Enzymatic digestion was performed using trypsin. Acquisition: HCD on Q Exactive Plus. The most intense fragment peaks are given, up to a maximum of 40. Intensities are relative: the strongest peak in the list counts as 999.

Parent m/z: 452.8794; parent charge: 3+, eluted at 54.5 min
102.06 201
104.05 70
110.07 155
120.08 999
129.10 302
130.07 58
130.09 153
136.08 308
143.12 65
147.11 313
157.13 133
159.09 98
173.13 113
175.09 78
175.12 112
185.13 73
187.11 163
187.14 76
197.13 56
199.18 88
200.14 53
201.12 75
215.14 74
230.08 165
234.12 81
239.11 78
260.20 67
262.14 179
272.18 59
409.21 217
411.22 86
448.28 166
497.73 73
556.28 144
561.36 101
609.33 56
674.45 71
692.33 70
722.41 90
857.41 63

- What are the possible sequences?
  NFTHATEFFDK [near certain, 99%]

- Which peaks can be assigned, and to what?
  y1 (147.11); y2 (262.14); y3 (409.21); y4 (556.28); y7 (857.41); y8(2+) (497.73); y1-H2O (129.10); y1-NH3 (130.09); a2 (234.12); internal TH (239.11); imm. E (102.06); imm. H (110.07); imm. F (120.08)

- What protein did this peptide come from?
  Spindle pole protein (GL50803_007031, A8BCS1, Giardia intestinalis), residues 215 to 225.

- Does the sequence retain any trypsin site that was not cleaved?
  Count: 0.